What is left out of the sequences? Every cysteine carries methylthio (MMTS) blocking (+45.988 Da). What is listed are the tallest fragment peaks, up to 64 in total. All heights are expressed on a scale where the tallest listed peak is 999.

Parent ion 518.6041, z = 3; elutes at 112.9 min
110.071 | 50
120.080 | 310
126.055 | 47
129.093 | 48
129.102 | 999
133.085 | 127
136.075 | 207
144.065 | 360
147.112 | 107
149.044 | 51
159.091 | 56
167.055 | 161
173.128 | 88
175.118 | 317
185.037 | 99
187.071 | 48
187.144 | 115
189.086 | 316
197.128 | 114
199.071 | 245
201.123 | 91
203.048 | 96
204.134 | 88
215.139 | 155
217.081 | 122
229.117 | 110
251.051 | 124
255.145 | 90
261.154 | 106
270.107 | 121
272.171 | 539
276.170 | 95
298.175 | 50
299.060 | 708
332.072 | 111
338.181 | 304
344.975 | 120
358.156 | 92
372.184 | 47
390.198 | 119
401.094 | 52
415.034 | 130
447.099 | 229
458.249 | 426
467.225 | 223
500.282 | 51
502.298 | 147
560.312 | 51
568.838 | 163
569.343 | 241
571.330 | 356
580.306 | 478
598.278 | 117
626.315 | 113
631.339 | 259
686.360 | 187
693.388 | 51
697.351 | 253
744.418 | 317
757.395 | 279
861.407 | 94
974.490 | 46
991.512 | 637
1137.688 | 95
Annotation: y1 +R at 175.12, y2 +Y at 338.18, y3 +E at 467.23, y4 +L at 580.31, y5 +I at 693.39, y8 +PSN at 991.51, y9²⁺ +K at 560.31, b2 +DT at 217.08, b8 at 861.41, b9 +I at 974.49, b2-H2O at 199.07, b3-H2O at 270.11, a2 at 189.09, imm. F at 120.08, imm. Y at 136.08
Call: DTAFKPSNILEYR
Assignment confidence: 99%
Modifications: none | Molecular formula: C70H108N18O22 | Calculated monoisotopic mass: 1552.7886 Da | Error: +1.2 ppm | Share of listed intensity explained: 29% | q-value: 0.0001 | Source protein: Protein transport protein SEC39 (SEC39, Q12745) | Precursor neutral mass: 1552.790 Da | Order taken from the database: D1-T2, A3-F4, P6-N8

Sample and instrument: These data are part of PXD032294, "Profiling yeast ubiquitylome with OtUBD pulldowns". Species sampled: Saccharomyces cerevisiae. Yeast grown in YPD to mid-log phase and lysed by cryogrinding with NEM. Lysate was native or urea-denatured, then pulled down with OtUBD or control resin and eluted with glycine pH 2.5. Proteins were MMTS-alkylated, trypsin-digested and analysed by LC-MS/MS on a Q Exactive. Sample conditions: material: whole cell lysate, affinity pulldown eluate; medium: YPD; time: mid-exponential phase. Protease: trypsin. Instrument = Q Exactive.